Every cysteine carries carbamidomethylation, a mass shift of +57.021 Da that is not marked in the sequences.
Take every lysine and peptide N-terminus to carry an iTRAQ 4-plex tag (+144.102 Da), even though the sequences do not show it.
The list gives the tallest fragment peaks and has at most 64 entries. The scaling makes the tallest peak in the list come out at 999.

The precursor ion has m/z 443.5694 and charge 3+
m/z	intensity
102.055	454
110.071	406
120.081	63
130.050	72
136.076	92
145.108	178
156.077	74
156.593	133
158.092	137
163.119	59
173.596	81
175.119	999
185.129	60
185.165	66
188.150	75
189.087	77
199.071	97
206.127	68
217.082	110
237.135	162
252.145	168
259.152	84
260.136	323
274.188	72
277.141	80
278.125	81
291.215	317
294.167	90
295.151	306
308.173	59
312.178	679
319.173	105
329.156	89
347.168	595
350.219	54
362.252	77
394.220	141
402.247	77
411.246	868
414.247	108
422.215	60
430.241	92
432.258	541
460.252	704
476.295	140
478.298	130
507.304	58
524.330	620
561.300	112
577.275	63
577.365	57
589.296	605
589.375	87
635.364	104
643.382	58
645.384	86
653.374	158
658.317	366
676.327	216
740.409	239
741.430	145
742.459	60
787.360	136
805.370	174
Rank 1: DSLESELVHR (0.99)
PTMs: only the fixed ones | Elemental formula: C53[13C]3H93N16[15N]O20 | Theoretical neutral mass: 1327.6854 Da | Bond coverage: 9 of 9 | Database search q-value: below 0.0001 | From protein: Transport and Golgi organization protein 1 homolog (Mia3, Q8BI84) | Residues: 536-545 | Observed mass: 1327.686 Da | Residues the ladder does not order: none
Ion assignments:
102.055  imm(E)
110.071  imm(H)
145.108  whole tag
156.593  y_2²⁺
158.092  y_1-NH3
175.119  y_1
189.087  ES-CO internal
199.071  ES-H2O internal
206.127  y_3²⁺
217.082  ES internal
237.135  VH internal
260.136  b_1
294.167  y_2-H2O
295.151  y_2-NH3
312.178  y_2
319.173  a_2
329.156  b_2-H2O
347.168  b_2
350.219  LVH internal
394.220  y_3-NH3
411.246  y_3
432.258  a_3
460.252  b_3
507.304  y_4-NH3
524.330  y_4
561.300  a_4
589.296  b_4
635.364  y_5-H2O
653.374  y_5
658.317  b_5-H2O
676.327  b_5
740.409  y_6
787.360  b_6-H2O
805.370  b_6

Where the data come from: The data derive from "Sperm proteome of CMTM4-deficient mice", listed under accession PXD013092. The sample was sourced from Mus musculus. Conditions of this sample: material: sperm; itraq mix: Cmtm4 knockout and wild type. Peptides were produced with trypsin as the protease. Instrument = Q Exactive.